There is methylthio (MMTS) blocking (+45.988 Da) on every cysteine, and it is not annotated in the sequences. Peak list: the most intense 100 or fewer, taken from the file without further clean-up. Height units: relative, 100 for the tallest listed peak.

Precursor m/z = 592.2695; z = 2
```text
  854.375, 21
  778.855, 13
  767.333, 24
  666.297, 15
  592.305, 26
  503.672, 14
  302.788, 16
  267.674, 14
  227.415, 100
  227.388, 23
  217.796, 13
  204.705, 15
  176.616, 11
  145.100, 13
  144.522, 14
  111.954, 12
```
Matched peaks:
y6	666.297
y7	767.333
y8	854.375
Peptide: ESLSTAAECVK - fairly confident
Modifications: only the fixed ones; Molecular formula: C47H82N12O19S2; Monoisotopic mass: 1182.5261 Da; Share of listed intensity explained: 18%; Backbone bonds with an ion: 3 of 10; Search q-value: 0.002; Protein: Exocyst complex component 8 (EXOC8, Q8IYI6)

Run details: The origin of the sample is Homo sapiens. The study introduces a peroxisome-targeted 3XHA epitope tag (PEROXO-Tag) and an anti-HA immunoprecipitation workflow for rapid isolation of peroxisomes from HEK293T cells, characterised by proteomics. Experimental condition: strain: HEK293T; material: whole-cell lysate; extract: none (whole-cell digest); pool: Control-PEROXO and HA-PEROXO cells combined, high pH fractionated. Protein cleavage by trypsin. Recorded on Q Exactive HF-X.